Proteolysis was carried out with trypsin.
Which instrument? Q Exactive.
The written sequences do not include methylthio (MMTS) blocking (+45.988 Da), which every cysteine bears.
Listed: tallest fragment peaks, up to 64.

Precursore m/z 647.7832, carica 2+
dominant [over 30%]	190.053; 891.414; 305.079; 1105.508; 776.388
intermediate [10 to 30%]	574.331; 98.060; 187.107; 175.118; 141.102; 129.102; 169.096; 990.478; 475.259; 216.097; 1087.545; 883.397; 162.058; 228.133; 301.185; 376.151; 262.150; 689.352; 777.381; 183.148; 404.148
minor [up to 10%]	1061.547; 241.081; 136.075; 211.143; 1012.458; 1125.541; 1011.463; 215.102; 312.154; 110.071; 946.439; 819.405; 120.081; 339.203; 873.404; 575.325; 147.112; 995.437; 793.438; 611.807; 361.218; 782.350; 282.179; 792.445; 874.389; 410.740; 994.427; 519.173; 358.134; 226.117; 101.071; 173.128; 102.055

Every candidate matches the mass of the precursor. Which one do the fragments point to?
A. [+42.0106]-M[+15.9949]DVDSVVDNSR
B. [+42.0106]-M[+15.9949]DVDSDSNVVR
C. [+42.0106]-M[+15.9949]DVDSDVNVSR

C
b and y ion matches: 11 for A, 11 for B and 14 for C.

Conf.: 0.99
Peak annotations:
162.06 a1
169.10 VS-H2O internal
175.12 y1
187.11 VS internal
190.05 b1
215.10 DV internal
241.08 b2-CH4SO
262.15 y2
305.08 b2
361.22 y3
376.15 a3
404.15 b3
475.26 y4
519.17 b4
574.33 y5
689.35 y6
776.39 y7
873.40 y8-H2O
874.39 y8-NH3
891.41 y8
990.48 y9
1105.51 y10